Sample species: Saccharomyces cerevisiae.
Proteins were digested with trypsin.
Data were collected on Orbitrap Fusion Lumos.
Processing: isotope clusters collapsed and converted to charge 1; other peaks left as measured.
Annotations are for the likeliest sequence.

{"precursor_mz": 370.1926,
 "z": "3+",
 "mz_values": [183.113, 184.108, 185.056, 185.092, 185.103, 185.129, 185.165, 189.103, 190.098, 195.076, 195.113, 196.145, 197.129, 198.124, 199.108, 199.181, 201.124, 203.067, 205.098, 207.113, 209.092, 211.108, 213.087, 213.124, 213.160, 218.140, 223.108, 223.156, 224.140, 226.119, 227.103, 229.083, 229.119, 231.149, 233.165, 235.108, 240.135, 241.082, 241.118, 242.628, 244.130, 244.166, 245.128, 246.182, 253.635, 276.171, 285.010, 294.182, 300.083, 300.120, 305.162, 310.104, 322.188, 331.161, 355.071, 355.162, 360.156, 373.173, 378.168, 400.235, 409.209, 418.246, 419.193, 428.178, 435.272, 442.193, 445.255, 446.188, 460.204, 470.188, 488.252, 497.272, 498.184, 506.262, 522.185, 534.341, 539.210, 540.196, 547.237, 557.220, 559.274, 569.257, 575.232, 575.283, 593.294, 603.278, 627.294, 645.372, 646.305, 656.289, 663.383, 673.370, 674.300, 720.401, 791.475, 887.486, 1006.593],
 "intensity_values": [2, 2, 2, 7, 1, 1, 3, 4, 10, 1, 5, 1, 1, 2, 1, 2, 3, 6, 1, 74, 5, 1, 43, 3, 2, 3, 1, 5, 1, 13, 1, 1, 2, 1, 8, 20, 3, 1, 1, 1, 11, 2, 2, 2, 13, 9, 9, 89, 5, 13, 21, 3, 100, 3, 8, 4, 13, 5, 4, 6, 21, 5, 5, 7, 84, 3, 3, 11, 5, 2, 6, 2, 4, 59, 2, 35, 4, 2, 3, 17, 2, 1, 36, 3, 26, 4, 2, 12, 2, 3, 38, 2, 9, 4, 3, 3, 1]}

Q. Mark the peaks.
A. 322.188 [y2 +FR]; 435.272 [y3 +L]; 218.140 [y3²⁺]; 534.341 [y4 +V]; 663.383 [y5 +E]; 791.475 [y6 +K]; 497.272 [y8²⁺ +SD]; 203.067 [b2 +DS]; 446.188 [b4 +DK]; 575.232 [b5 +E]; 674.300 [b6 +V]; 305.162 [y2-NH3]; 418.246 [y3-NH3]; 645.372 [y5-H2O]; 185.056 [b2-H2O]; 300.083 [b3-H2O]; 428.178 [b4-H2O]; 557.220 [b5-H2O]; 656.289 [b6-H2O]; 547.237 [a5]; 646.305 [a6]; 331.161 [SDK internal]; 355.162 [DKE-H2O internal]; 373.173 [DKE internal]; 460.204 [SDKE internal]

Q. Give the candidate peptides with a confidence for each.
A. DSDKEVLFR (confidence 99%)

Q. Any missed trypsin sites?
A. The missed-cleavage count is 1, with no cut after K4.

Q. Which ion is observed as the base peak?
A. m/z 322.188, ion y2, the last 2 residues (FR), charge 1+.

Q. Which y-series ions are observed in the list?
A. y2, y3, y4, y5, y6 and y8.